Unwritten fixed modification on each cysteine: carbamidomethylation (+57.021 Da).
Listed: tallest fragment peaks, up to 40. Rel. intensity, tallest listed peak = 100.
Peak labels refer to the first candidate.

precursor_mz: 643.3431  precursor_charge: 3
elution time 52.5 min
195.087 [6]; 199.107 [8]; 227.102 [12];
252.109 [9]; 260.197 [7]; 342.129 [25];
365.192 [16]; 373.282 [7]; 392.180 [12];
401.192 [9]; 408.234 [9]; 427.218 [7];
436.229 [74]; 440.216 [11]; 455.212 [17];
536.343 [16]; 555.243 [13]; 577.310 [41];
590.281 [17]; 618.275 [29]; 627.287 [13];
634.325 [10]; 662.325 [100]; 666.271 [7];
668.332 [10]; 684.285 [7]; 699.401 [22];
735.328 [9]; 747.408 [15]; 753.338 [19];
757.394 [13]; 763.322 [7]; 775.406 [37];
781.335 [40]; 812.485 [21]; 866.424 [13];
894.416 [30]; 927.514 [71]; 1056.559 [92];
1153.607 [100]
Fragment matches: no assignments
Sequences that fit: no reliable match
Neutral mass: 1927.007 Da

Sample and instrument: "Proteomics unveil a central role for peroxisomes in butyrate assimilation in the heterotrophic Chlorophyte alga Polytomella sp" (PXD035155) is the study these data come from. Source organism: Polytomella sp. SAG 198.80. Sample details: strain: SAG 198.80; material: cells; medium: HBP medium with butyrate (1 gC/L); time: exponential growth phase. Digestion protease: trypsin. Spectra from Q Exactive HF.